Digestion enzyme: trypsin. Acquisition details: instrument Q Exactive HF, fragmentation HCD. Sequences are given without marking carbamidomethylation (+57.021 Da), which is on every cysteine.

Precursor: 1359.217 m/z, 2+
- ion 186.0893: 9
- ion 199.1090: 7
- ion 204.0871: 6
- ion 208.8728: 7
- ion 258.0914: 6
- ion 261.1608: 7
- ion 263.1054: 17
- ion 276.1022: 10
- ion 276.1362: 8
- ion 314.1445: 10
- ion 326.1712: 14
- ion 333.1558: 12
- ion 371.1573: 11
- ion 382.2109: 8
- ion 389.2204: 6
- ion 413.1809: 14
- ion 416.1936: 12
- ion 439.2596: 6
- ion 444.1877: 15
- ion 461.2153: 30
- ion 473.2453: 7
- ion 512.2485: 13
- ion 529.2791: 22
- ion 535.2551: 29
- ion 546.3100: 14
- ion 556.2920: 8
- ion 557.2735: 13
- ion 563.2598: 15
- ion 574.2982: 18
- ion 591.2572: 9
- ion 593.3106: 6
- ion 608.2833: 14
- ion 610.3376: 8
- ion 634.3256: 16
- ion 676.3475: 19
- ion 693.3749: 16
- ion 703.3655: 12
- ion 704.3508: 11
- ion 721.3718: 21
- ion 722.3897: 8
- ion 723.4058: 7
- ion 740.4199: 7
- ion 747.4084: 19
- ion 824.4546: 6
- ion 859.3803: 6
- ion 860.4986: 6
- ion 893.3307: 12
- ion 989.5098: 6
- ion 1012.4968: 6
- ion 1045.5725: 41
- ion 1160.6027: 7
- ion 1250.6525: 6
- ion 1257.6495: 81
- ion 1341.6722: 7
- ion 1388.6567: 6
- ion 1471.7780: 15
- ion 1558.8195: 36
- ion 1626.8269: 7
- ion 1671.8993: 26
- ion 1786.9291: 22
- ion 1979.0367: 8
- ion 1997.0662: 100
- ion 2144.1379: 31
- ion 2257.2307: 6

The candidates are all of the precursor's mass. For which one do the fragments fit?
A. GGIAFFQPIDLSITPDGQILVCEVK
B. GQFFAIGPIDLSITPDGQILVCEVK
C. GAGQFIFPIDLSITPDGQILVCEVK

GAGQFIFPIDLSITPDGQILVCEVK (C). Count the b and y ions that match: 14 for A, 15 for B and 19 for C.

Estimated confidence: secure, 99%
Identified fragments: b3 = 186.0893; int. TP = 199.1090; int. FI = 261.1608; int. QF = 276.1362; b4 = 314.1445; int. PID = 326.1712; int. GQF = 333.1558; int. TPDG = 371.1573; int. QFI = 389.2204; int. PIDL = 439.2596; b5-NH3 = 444.1877; b5 = 461.2153; y4 = 535.2551; b6-H2O = 556.2920; b6-NH3 = 557.2735; b6 = 574.2982; y5 = 634.3256; a7 = 693.3749; b7-H2O = 703.3655; b7-NH3 = 704.3508; b7 = 721.3718; y6 = 747.4084; y7 = 860.4986; y9 = 1045.5725; y10 = 1160.6027; y11 = 1257.6495; y12-NH3 = 1341.6722; y13 = 1471.7780; y14 = 1558.8195; y15 = 1671.8993; y16 = 1786.9291; y18-H2O = 1979.0367; y18 = 1997.0662; y19 = 2144.1379; y20 = 2257.2307